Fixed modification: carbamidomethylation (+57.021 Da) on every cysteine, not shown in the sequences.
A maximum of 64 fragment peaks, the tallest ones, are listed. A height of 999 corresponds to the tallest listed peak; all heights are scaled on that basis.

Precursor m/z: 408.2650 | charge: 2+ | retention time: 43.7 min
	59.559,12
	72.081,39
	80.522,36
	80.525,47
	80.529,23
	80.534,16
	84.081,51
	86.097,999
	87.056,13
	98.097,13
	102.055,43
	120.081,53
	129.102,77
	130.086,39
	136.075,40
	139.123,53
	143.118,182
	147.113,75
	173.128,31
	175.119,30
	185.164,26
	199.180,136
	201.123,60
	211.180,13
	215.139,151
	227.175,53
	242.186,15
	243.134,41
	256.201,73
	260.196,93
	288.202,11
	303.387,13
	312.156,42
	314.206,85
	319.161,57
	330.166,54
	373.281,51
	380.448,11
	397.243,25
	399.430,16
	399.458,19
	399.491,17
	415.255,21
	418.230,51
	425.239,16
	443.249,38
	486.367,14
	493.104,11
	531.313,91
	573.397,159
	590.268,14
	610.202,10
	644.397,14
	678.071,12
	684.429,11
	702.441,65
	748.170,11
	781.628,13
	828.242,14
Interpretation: LESLIIK
ID confidence: 80%
Next best: LESILLK, probability 10%; LESLLLK, probability 10%
The sequence fits with Ile and with Leu.
Observed mass: 814.515 Da
Assignments (best match): 147.113 y1 +K, 260.196 y2 +I, 373.281 y3 +I, 486.367 y4 +L, 573.397 y5 +S, 702.441 y6 +E, 243.134 b2 +LE, 330.166 b3 +S, 443.249 b4 +L, 129.102 y1-H2O, 130.086 y1-NH3, 242.186 y2-H2O, 684.429 y6-H2O, 312.156 b3-H2O, 425.239 b4-H2O, 215.139 a2, 415.255 a4, 173.128 internal-SL-CO, 199.180 internal-LI-CO, 201.123 internal-SL, 227.175 internal-LI, 314.206 internal-SLI, 84.081 immonium K-NH3, 86.097 immonium L/I, 102.055 immonium E

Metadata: Biological source: Schistosoma mansoni. Experimental condition: material: esophageal fragment of adult worm; time: adult, 45 days after mouse infection. The enzyme used for digestion was trypsin. Acquisition instrument: Q Exactive HF.